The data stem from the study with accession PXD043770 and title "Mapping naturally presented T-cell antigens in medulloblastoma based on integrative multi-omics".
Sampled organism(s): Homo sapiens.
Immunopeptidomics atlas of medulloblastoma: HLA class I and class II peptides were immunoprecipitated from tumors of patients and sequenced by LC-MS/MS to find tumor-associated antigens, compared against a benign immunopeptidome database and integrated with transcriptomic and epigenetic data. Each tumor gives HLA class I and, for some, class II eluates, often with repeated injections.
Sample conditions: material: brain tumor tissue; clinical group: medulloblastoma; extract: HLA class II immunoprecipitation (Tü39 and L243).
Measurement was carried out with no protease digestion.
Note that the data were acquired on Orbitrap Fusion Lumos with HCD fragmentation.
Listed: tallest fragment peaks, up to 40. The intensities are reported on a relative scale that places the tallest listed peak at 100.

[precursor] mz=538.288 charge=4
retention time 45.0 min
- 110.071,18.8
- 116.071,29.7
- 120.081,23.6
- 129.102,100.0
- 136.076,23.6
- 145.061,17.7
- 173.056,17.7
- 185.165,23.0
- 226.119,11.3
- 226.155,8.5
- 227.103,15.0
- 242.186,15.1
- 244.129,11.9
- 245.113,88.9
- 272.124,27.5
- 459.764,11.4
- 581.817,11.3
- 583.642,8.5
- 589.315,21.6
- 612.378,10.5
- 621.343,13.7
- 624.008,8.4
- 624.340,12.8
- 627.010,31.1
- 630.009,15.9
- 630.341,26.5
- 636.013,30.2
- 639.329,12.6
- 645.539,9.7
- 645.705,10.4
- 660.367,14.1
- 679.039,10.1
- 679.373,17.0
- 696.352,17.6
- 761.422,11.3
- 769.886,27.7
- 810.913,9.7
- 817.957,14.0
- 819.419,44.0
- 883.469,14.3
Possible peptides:
1) DGVIKVFNDMKVRKSSTPE (0.99)
Modified residues: none; Formula: C93H156N26O30S; Theoretical neutral mass: 2149.1201 Da; Matched intensity: 56%; Cleavages seen: 10 of 18; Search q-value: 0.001; Taxon: Homo sapiens; Observed mass: 2149.123 Da
Ion assignments: 245.113 y2, 819.419 y14^2, 627.010 y16^3, 636.013 b17^3, 769.886 y13^2, 272.124 b3, 120.081 Imm-F, 589.315 y15^3, 173.056 b2, 145.061 a2, 696.352 y12^2, 679.373 y18^3 13C, 242.186 IK internal, 227.103 y2-H2O, 883.469 y15^2, 639.329 y11^2, 244.129 a3, 581.817 y10^2, 612.378 b6, 679.039 y18^3, 810.913 y14-NH3^2